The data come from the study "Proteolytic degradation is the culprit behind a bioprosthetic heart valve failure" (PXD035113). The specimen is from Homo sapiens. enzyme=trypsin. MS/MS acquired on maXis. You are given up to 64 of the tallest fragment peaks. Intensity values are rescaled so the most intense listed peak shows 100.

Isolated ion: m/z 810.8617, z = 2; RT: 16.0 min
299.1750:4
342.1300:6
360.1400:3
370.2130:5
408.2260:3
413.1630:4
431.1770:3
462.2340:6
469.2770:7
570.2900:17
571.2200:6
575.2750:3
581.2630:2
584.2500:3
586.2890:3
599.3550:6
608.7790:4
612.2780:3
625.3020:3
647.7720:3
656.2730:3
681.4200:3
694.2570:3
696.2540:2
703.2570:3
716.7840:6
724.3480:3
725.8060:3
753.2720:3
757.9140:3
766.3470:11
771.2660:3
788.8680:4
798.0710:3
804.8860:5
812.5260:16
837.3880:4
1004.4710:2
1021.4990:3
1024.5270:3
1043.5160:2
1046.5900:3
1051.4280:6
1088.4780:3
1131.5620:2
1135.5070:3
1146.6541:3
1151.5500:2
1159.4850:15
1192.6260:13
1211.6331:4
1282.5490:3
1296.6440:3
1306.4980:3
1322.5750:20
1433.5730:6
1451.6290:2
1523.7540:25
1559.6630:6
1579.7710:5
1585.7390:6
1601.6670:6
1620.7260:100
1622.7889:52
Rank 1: (+57.02)-IQYYC(+57.02)HEPYYK
Certainty: good
Elemental formula: C76H101N17O21S
Backbone bonds with an ion: 6 of 10
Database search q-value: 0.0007
Species: Homo sapiens
Residues the ladder does not order: C5-E7, P8-Y9, Y10-K11
What each peak is:
299.1750:4 = b2
342.1300:6 = n/a
360.1400:3 = n/a
370.2130:5 = n/a
408.2260:3 = n/a
413.1630:4 = n/a
431.1770:3 = n/a
462.2340:6 = b3
469.2770:7 = n/a
570.2900:17 = y4
571.2200:6 = n/a
575.2750:3 = n/a
581.2630:2 = n/a
584.2500:3 = n/a
586.2890:3 = n/a
599.3550:6 = n/a
608.7790:4 = n/a
612.2780:3 = n/a
625.3020:3 = b4
647.7720:3 = n/a
656.2730:3 = b9²⁺
681.4200:3 = n/a
694.2570:3 = n/a
696.2540:2 = n/a
703.2570:3 = n/a
716.7840:6 = n/a
724.3480:3 = n/a
725.8060:3 = y10²⁺
753.2720:3 = n/a
757.9140:3 = n/a
766.3470:11 = n/a
771.2660:3 = n/a
788.8680:4 = n/a
798.0710:3 = n/a
804.8860:5 = n/a
812.5260:16 = n/a
837.3880:4 = n/a
1004.4710:2 = n/a
1021.4990:3 = n/a
1024.5270:3 = n/a
1043.5160:2 = n/a
1046.5900:3 = n/a
1051.4280:6 = b7
1088.4780:3 = n/a
1131.5620:2 = n/a
1135.5070:3 = n/a
1146.6541:3 = n/a
1151.5500:2 = n/a
1159.4850:15 = y8
1192.6260:13 = n/a
1211.6331:4 = n/a
1282.5490:3 = n/a
1296.6440:3 = n/a
1306.4980:3 = n/a
1322.5750:20 = n/a
1433.5730:6 = y10-NH3
1451.6290:2 = n/a
1523.7540:25 = n/a
1559.6630:6 = n/a
1579.7710:5 = n/a
1585.7390:6 = n/a
1601.6670:6 = n/a
1620.7260:100 = n/a
1622.7889:52 = n/a